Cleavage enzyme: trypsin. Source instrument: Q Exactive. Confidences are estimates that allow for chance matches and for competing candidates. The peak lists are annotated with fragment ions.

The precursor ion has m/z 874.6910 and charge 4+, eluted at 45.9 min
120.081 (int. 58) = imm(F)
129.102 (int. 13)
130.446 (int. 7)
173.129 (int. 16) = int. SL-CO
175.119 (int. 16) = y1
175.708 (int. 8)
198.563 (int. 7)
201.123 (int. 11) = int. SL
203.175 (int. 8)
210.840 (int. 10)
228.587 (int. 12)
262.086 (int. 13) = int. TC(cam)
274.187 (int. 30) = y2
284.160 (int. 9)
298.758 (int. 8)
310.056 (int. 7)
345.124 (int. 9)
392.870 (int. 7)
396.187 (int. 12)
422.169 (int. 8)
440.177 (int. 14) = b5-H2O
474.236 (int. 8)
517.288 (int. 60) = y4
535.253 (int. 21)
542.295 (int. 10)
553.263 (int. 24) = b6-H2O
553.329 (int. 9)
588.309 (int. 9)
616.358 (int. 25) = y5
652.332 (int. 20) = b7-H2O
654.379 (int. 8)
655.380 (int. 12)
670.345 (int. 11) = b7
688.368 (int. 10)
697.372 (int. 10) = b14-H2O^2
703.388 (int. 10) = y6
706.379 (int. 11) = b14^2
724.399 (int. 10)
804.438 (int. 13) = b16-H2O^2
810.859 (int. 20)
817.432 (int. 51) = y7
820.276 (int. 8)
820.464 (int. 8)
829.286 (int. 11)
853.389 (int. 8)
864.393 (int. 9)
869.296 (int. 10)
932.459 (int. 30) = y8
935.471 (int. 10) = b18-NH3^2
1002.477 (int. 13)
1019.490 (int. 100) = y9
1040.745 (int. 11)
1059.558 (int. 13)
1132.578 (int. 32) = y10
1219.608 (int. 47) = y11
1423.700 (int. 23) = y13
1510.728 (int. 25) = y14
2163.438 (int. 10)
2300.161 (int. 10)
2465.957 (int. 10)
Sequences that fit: {"ESGPSLVKPSQTLSLTC(cam)TVSGFSLSDNSVGWVR": "90%"}
Modifications: carbamidomethylation on C17 | Precursor mass error: -0.1 ppm | Matched intensity: 64% | Backbone bonds with an ion: 14 of 32 | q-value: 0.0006 | Measured neutral mass: 3494.735 Da